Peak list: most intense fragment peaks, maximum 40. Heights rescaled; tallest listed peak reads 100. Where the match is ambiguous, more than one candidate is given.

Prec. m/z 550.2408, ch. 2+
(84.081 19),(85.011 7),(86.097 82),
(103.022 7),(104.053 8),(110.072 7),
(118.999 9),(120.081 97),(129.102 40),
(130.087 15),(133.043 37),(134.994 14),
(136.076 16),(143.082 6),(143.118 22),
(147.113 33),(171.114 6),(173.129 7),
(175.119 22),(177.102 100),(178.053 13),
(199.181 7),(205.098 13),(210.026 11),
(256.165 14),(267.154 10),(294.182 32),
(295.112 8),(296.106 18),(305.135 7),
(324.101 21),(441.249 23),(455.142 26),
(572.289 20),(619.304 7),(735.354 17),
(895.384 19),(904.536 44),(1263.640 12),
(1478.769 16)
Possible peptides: {"GFC[Carbamidomethyl]YMFFK": 0.99}
Chemical formula: C54H70N10O11S2
Theoretical neutral mass: 1098.4667 Da
Explained intensity: 63%
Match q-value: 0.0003
Species: Saccharomyces cerevisiae
Fragment assignments: 84.081 is immonium K-NH3 | 104.053 is immonium M | 120.081 is immonium F | 129.102 is y(1)-H2O | 130.087 is y(1)-NH3 | 133.043 is immonium C(cam) | 136.076 is immonium Y | 147.113 is y(1) | 177.102 is a(2) | 205.098 is b(2) | 294.182 is y(2) | 295.112 is int(YM) | 296.106 is int(C[Carbamidomethyl]Y-CO) | 324.101 is int(C[Carbamidomethyl]Y) | 441.249 is y(3) | 455.142 is int(C[Carbamidomethyl]YM) | 572.289 is y(4) | 735.354 is y(5) | 895.384 is y(6)

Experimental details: The study covers Chlamydomonas reinhardtii and Saccharomyces cerevisiae. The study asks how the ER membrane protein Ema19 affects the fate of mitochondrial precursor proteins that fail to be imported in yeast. Sample details: material: cell lysate; medium: full medium with 2% glucose; extract: GFP-Trap co-immunoprecipitation, on-bead tryptic digest. enzyme=trypsin. The instrument in this experiment was Q Exactive HF. These are deconvoluted peaks, so an ion of higher charge, the precursor included, can appear at its 1+ m/z.